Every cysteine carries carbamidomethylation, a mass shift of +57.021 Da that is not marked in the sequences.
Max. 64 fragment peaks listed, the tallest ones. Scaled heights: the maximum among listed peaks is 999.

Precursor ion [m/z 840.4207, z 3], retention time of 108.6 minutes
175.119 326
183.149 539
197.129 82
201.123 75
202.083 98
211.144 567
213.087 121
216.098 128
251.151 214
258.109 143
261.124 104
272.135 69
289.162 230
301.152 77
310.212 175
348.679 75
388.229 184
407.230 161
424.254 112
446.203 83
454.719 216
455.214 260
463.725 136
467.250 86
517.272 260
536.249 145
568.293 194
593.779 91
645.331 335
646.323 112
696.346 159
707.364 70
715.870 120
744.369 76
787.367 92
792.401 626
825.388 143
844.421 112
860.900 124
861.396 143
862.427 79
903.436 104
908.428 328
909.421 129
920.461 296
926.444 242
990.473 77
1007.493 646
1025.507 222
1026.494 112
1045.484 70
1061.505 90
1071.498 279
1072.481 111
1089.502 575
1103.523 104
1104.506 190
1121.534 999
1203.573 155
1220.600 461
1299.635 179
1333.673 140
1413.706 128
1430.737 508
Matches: {"LHGM[Oxidation]IQETYPLVNSQFQEVNR": "99%"}
Mods: oxidation on M4 | Elemental formula: C110H171N31O35S | Precursor error: +5.1 ppm | Share of listed intensity explained: 89% | Bond coverage: 19 of 20 | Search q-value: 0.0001 | Species: Caenorhabditis elegans | Measured neutral mass: 2518.240 Da | Residues whose order the peaks leave open: G3-M4
What each peak is: 175.119 y1 | 289.162 y2 | 388.229 y3 | 517.272 y4 | 645.331 y5 | 792.401 y6 | 920.461 y7 | 1007.493 y8 | 1121.534 y9 | 1220.600 y10 | 1333.673 y11 | 1430.737 y12 | 715.870 y12++ | 1203.573 y20++ | 251.151 b2 | 455.214 b4 | 568.293 b5 | 696.346 b6 | 348.679 b6++ | 825.388 b7 | 926.444 b8 | 463.725 b8++ | 1089.502 b9 | 593.779 b10++ | 1299.635 b11 | 272.135 y2-NH3 | 903.436 y7-NH3 | 990.473 y8-NH3 | 1103.523 y9-H2O | 1104.506 y9-NH3 | 1413.706 y12-NH3 | 707.364 y12-NH3++ | 908.428 b8-H2O | 909.421 b8-NH3 | 454.719 b8-H2O++ | 1025.507 b9-CH4SO | 1071.498 b9-H2O | 1072.481 b9-NH3 | 536.249 b9-H2O++ | 1061.505 a9 | 183.149 internal PL-CO | 202.083 internal NS | 211.144 internal PL | 216.098 internal SQ | 258.109 internal QE | 261.124 internal M[Oxidation]I | 301.152 internal VNS | 310.212 internal PLV | 424.254 internal PLVN | 446.203 internal GM[Oxidation]IQ

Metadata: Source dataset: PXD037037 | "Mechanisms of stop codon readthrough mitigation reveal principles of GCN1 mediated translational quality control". Species listed for the study: Caenorhabditis elegans and Homo sapiens. enzyme=trypsin. Instrument and fragmentation method: Q Exactive HF, HCD.